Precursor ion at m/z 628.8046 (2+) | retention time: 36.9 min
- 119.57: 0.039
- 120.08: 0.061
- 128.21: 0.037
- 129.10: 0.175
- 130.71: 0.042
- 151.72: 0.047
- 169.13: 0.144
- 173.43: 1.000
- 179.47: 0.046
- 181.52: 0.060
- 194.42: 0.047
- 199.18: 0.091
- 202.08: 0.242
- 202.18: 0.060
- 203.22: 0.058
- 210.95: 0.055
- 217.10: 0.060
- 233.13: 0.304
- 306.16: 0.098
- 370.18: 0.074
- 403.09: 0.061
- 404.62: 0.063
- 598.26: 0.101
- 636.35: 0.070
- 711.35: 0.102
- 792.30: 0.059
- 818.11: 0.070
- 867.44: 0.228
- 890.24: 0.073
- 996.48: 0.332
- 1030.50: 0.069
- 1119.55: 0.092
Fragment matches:
306.16  y2 +MR
598.26  y4 +YE
711.35  y5 +I
867.44  y7 +GV
996.48  y8 +E
233.13  a2
Match: M(+15.99)IEGVIYEMR (prob. 99%)
Molecular formula: C54H89N13O17S2 | Share of listed intensity explained: 29% | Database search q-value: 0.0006 | Protein match: Myosin-binding protein C, cardiac-type (MYBPC3, Q0VD56) | Species: Bos taurus | Observed mass: 1255.595 Da | Order not fixed by the main ion series: M1-I2, G4-V5, Y7-E8, M9-R10

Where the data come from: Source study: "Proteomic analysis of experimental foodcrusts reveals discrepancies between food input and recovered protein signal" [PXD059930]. Protease for the digest: trypsin. Fragmentation by HCD; spectra measured on Orbitrap Fusion.